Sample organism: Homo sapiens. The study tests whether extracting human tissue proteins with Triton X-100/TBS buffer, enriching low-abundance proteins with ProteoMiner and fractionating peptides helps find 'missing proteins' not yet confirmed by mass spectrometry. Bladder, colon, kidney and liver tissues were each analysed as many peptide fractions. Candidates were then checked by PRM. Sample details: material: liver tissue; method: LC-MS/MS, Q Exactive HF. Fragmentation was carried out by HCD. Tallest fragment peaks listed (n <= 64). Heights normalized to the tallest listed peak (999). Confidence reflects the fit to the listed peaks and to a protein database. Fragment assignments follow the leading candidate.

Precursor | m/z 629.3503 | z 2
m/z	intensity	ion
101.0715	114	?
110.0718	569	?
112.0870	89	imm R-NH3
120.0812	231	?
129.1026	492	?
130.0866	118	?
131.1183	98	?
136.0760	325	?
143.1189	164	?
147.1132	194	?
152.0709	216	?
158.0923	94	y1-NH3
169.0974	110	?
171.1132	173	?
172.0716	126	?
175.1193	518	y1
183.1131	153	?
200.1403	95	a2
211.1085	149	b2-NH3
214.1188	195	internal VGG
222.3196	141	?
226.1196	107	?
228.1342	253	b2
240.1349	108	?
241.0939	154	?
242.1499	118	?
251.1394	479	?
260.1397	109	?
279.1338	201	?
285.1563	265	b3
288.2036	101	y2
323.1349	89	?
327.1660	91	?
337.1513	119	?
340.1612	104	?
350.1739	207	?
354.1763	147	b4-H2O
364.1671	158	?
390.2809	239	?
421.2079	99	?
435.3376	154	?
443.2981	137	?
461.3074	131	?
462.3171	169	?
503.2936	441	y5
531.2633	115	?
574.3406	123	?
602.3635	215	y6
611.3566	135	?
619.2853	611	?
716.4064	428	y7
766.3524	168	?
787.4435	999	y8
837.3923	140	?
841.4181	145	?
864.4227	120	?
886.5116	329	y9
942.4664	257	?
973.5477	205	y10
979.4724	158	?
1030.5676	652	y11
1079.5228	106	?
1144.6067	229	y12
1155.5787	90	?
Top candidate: INGSVANVGGTLR
Posterior probability: 0.99
Next best: none found
Modifications: none; Molecular formula: C52H92N18O18; Bond coverage: 10 of 12; Taxon: Homo sapiens; Measured neutral mass: 1256.686 Da; Order taken from the database: G9-T11